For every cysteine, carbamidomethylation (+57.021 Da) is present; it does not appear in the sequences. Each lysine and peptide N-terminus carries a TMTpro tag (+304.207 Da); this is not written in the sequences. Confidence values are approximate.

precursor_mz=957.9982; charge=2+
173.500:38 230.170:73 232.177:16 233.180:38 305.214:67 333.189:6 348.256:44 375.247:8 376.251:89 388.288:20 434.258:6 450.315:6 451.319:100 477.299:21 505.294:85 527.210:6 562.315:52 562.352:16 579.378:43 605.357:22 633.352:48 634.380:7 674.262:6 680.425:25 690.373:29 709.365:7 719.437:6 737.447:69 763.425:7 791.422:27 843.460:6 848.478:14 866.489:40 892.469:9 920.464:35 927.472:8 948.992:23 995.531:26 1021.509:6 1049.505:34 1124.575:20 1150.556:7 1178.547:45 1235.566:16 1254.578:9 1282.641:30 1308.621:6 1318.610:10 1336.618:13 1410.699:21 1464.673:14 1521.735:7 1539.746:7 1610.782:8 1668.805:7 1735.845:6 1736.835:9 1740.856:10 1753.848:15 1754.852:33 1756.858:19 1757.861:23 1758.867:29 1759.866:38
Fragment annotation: 305.214 cleaved tag, 348.256 a1+, 376.251 b1+, 451.319 y1+, 477.299 a2+, 505.294 b2+, 562.315 b3+, 562.352 y2-NH3+, 579.378 y2+, 605.357 a4+, 633.352 b4+, 680.425 y3+, 690.373 b5+, 719.437 y4-H2O+, 737.447 y4+, 763.425 a6+, 791.422 b6+, 848.478 y5-H2O+, 866.489 y5+, 892.469 a7+, 920.464 b7+, 948.992 p-H2O++, 995.531 y6+, 1021.509 a8+, 1049.505 b8+, 1124.575 y7+, 1150.556 a9+, 1178.547 b9+, 1235.566 b10+, 1282.641 y9+, 1308.621 a11+, 1318.610 b11-H2O+, 1336.618 b11+, 1410.699 y11+, 1464.673 b12+, 1521.735 y12-H2O+, 1539.746 y12+
Best candidate: AEGAGTEEEGTQK, probability 99%
Molecular formula: C67[13C]14H133N17[15N]4O31
Calculated mass: 1913.9827 Da
Error: -0.5 ppm
Cleavages seen: 12 of 12
Protein: Brain acid soluble protein 1 (Basp1, Q05175)
Protein's organism: Rattus norvegicus

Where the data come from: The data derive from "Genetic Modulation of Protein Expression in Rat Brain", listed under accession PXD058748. Source organism: Rattus norvegicus. Conditions of this sample: material: whole brain. The peptides result from digestion with trypsin. For these measurements the instrument was Orbitrap Fusion and fragmentation was done by HCD.